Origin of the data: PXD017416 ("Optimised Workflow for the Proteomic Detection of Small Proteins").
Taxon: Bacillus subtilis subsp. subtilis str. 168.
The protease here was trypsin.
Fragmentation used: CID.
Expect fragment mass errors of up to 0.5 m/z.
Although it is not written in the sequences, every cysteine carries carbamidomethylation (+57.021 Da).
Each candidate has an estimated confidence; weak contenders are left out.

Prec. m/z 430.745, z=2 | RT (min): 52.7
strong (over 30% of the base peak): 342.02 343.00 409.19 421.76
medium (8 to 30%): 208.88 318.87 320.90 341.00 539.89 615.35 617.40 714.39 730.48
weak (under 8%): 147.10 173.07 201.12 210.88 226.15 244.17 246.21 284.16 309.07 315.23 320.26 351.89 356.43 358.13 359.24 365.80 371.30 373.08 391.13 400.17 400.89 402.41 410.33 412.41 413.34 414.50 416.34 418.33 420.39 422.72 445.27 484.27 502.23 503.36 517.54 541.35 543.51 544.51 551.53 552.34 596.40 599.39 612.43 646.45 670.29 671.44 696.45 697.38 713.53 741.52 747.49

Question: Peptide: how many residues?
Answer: It has 8 residues.

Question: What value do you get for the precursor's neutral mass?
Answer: Take the m/z, subtract 1.00728, multiply what remains by 2, and you get 859.475 Da.

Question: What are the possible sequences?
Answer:
1. [+43.0058]-SLNSGIVK: 90%

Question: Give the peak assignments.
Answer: 421.76 is p-H2O++; 617.40 is y(6)+; 615.35 is b(6)+; 714.39 is b(7)+; 208.88 is y(4)++; 730.48 is y(7)+; 503.36 is y(5)+; 226.15 is b(2)-H2O+; 246.21 is y(2)+; 365.80 is y(7)++; 416.34 is y(4)+; 147.10 is y(1)+; 445.27 is b(4)+; 358.13 is b(3)+; 244.17 is b(2)+

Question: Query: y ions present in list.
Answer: y1, y2, y4, y5, y6 and y7.

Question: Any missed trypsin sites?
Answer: It has none.

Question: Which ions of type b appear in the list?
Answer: b2, b3, b4, b6 and b7.

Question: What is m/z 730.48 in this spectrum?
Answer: Assignment for m/z 730.48: y(7)+, i.e. the last 7 residues (LNSGIVK), charge 1+.